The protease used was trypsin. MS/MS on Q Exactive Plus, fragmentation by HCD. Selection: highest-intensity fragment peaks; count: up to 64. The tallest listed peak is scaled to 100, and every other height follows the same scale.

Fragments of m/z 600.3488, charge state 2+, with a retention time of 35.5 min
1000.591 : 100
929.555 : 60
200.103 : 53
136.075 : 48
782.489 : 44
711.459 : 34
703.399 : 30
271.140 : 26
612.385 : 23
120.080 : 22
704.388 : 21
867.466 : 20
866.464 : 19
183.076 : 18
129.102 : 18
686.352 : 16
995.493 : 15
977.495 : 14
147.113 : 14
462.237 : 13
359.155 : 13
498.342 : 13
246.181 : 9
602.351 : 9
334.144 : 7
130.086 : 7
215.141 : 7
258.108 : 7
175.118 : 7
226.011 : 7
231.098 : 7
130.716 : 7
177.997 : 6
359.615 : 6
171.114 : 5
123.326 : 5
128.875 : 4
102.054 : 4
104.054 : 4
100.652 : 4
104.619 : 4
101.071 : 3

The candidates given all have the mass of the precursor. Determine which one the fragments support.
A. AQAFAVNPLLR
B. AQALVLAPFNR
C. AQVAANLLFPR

(A)

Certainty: high, 99%
Marked peaks:
* 175.12 = y1+
* 498.34 = y4+
* 612.39 = y5+
* 711.46 = y6+
* 782.49 = y7+
* 929.56 = y8+
* 1000.59 = y9+
* 200.10 = b2+
* 271.14 = b3+
* 183.08 = b2-NH3+
* 171.11 = internal-AV
* 101.07 = Q immonium
* 120.08 = F immonium